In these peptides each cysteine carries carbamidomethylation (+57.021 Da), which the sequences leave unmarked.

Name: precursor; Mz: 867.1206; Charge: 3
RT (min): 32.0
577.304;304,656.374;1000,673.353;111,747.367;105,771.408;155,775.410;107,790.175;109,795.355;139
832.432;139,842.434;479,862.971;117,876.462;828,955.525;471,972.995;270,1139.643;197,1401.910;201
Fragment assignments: y6 at 656.37, b8 at 876.46, y8 at 842.43, y9 at 955.53, b5 at 577.30, y11 at 1139.64, y7 at 771.41, b12^2 at 673.35, b7 at 775.41
Candidates, best first:
* RLSGYPTTPKEDDALLADPSLSPR (prob. 90%)
Mods: none | Elemental formula: C113H183N31O39 | Bonds covered: 9 of 23 | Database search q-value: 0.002

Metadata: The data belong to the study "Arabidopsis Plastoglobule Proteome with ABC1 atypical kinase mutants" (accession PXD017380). Sample from Arabidopsis thaliana. Conditions of this sample: strain: Col-0; time: 2.5 weeks growth; medium: soil, 16 hour photoperiod. Cleavage enzyme: trypsin. Mass spectrometer: Q Exactive.